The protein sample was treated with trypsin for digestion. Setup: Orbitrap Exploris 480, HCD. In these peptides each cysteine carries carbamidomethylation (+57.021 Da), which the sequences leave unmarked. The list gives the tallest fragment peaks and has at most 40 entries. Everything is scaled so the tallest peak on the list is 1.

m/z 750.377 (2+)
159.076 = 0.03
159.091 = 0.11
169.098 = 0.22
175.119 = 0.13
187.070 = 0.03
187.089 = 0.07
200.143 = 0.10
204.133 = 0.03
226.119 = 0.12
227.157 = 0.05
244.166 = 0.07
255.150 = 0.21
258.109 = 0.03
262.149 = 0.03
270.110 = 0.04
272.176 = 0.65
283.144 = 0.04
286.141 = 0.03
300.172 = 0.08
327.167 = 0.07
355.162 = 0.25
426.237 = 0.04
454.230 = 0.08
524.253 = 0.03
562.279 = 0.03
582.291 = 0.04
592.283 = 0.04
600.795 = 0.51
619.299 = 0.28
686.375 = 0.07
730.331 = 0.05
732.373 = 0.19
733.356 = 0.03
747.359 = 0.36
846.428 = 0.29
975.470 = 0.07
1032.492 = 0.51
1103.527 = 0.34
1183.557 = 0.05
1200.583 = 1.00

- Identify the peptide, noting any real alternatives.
  WIPAGEVQGCNIR
Certainty: very high, 99%

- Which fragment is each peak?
  175.119 is y1, 562.279 is y4, 619.299 is y5, 747.359 is y6, 846.428 is y7, 975.470 is y8, 1032.492 is y9, 1103.527 is y10, 1200.583 is y11, 600.795 is y11++, 300.172 is b2, 730.331 is y6-NH3, 1183.557 is y11-NH3, 592.283 is y11-NH3++, 272.176 is a2, 159.076 is internal-GE-CO, 169.098 is internal-PA, 187.070 is internal-GE, 226.119 is internal-PAG, 258.109 is internal-AGE, 286.141 is internal-GEV, 355.162 is internal-PAGE, 454.230 is internal-PAGEV, 582.291 is internal-PAGEVQ, 159.091 is Imm-W

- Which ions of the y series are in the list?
  y1, y4, y5, y6, y7, y8, y9, y10 and y11.